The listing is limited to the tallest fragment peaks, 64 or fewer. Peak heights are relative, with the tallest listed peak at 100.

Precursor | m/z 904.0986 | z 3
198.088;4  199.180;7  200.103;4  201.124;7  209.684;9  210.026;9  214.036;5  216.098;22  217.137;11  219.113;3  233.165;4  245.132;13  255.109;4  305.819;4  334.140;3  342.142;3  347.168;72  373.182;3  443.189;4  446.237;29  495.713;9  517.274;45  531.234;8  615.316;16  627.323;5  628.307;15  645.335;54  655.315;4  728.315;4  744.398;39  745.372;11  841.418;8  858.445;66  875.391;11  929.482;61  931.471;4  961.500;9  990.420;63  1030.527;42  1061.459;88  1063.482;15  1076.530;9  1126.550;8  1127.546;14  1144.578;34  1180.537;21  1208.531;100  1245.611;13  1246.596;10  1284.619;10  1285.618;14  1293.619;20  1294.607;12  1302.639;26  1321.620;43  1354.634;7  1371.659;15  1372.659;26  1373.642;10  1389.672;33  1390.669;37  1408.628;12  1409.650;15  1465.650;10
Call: TDRLEEMDAFLSGTNTANVQAVGDR
Probability: 99%
Other contenders: nothing close
Modified residues: none
Elemental formula: C111H180N34O43S
Intensity explained: 86%
Backbone bonds with an ion: 18 of 24
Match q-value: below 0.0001
From protein: Clathrin heavy chain (BN1205_084360, B9PTE8)
Position in protein: 1219-1243
Protein's organism: Toxoplasma gondii
Measured neutral mass: 2709.274 Da
Stretches of unproven order: T1-R3, L4-E5, E6-M7, G23-R25
Fragment annotation: 198.088 -> int TN-H2O, 200.103 -> int QA, 201.124 -> int LS, 216.098 -> int TN, 219.113 -> int AF, 334.140 -> int DAF, 347.168 -> y3, 373.182 -> b3, 446.237 -> y4, 495.713 -> b8++, 517.274 -> y5, 531.234 -> b9++, 615.316 -> b5, 627.323 -> y6-H2O, 628.307 -> y6-NH3, 645.335 -> y6, 744.398 -> y7, 841.418 -> y8-NH3, 858.445 -> y8, 875.391 -> b7, 929.482 -> y9, 990.420 -> b8, 1030.527 -> y10, 1061.459 -> b9, 1126.550 -> y11-H2O, 1127.546 -> y11-NH3, 1144.578 -> y11, 1180.537 -> a10, 1208.531 -> b10, 1245.611 -> y12, 1284.619 -> y13-H2O, 1285.618 -> y13-NH3, 1293.619 -> a11, 1302.639 -> y13, 1321.620 -> b11, 1371.659 -> y14-H2O, 1372.659 -> y14-NH3, 1389.672 -> y14, 1390.669 -> y14 isotope, 1408.628 -> b12, 1465.650 -> b13

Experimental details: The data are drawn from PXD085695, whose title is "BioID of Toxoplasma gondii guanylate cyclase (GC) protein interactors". Sample: Toxoplasma gondii RH. Tachyzoites grown in HFF with 160 µM biotin for 18 h, lysed in RIPA; streptavidin magnetic bead capture, stringent washes, on-bead trypsin digestion; nanoLC-MS/MS on CSH C18 (2 h gradient), Q Exactive HF. Experimental condition: strain: RH; material: tachyzoites (purified from human foreskin fibroblasts); treatment: biotin 160 µM; time: 18 h; medium: D10 medium on human foreskin fibroblasts; extract: streptavidin pull-down of biotinylated proteins, on-bead trypsin digest. Protein cleavage by trypsin.